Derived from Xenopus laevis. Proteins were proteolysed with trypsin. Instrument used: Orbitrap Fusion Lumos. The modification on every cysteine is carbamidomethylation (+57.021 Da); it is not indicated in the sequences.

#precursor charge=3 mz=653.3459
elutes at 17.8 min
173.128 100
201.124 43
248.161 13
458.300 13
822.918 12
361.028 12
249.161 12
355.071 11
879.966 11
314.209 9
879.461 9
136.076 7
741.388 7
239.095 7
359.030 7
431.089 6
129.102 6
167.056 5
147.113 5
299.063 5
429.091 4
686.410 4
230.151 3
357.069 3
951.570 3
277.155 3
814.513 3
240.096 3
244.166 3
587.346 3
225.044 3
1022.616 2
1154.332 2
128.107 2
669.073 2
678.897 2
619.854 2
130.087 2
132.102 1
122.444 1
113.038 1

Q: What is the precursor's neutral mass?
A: Neutral mass: 1957.016 Da; formula: (m/z − 1.00728) × 3.

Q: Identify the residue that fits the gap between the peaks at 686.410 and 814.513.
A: A residue mass of 128.095, that of lysine (K), matches the observed gap of 128.103.

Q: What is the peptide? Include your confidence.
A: SILYDEQSAHKVEPITK
Confidence: confident

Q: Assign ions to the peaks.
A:
mz,ion
147.113,y_1
248.161,y_2
458.300,y_4
587.346,y_5
686.410,y_6
814.513,y_7
951.570,y_8
1022.616,y_9
741.388,y_13^2+
822.918,y_14^2+
879.461,y_15^2+
201.124,b_2
314.209,b_3
129.102,y_1-H2O
130.087,y_1-NH3
230.151,y_2-H2O
173.128,a_2
249.161,LY-CO internal
277.155,LY internal
136.076,Imm-Y
879.966,y_15^2+ iso1

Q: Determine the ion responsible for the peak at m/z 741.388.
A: m/z 741.388 is y_13^2+: the last 13 residues (DEQSAHKVEPITK), charge 2+.

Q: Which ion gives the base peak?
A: The peak at m/z 173.128 is the ion a_2, which here means the first 2 residues (SI), charge 1+, minus CO.

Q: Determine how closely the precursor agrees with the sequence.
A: m/z calculated: 653.3458. Resulting error: +0.1 ppm.